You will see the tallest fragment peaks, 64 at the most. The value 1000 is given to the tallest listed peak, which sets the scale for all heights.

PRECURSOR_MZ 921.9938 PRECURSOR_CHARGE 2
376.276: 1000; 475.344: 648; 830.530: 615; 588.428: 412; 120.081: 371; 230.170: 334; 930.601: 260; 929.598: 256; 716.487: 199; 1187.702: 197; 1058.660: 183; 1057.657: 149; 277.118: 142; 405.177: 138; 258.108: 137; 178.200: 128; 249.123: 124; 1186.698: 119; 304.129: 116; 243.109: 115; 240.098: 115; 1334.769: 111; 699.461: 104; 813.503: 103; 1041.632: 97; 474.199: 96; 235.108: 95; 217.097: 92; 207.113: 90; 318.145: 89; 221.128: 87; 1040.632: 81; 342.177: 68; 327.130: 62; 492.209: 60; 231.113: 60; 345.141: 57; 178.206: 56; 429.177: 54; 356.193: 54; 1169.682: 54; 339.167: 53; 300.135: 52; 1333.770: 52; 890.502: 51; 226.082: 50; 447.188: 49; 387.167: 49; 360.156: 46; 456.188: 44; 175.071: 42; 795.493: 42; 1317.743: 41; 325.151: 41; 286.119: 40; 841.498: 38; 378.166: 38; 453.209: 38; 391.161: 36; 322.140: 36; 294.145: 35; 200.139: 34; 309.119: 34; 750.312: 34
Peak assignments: immonium F (120.08) | SS internal (175.07) | a2 (207.11) | b2-H2O (217.10) | TF-CO internal (221.13) | whole tag (230.17) | TF-H2O internal (231.11) | b2 (235.11) | EQ-H2O internal (240.10) | NQ internal (243.11) | TF internal (249.12) | EQ internal (258.11) | FE internal (277.12) | a3 (294.15) | b3-H2O (304.13) | b3 (322.14) | QVN internal (342.18) | NQL internal (356.19) | TFE-H2O internal (360.16) | y1 (376.28) | TFE internal (378.17) | FEQ-H2O internal (387.17) | b4-H2O (391.16) | FEQ internal (405.18) | y2 (475.34) | b5-H2O (492.21) | y3 (588.43) | y4-NH3 (699.46) | y4 (716.49) | y5-NH3 (813.50) | y5 (830.53) | y6 (929.60) | y6 13C (930.60) | y7-NH3 (1040.63) | y7-NH3 13C (1041.63) | y7 (1057.66) | y7 13C (1058.66) | y8-NH3 (1169.68) | y8 (1186.70) | y9 (1333.77)
Suggested sequence: FSSSTFEQVNQLVK[TMT6plex]
How sure: 0.99
PTMs: a TMT 6/10/11-plex tag on K14
Molecular formula: C80[13C]4H132N19[15N]O26
Theoretical neutral mass: 1841.9726 Da
Intensity explained: 82%
Stretches of unproven order: F1-S2, S4-T5

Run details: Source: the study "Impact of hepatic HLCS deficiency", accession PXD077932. The specimen is from Mus musculus. The sample: run type: fraction series; material: liver; genotype: Hlcs floxed; time: 24 h fasted; tmt mix: eGFP-injected control and iCre-injected Hlcs liver knockout; fraction: 2. Protease used: trypsin. Spectra from Orbitrap Fusion Lumos, fragmentation method HCD.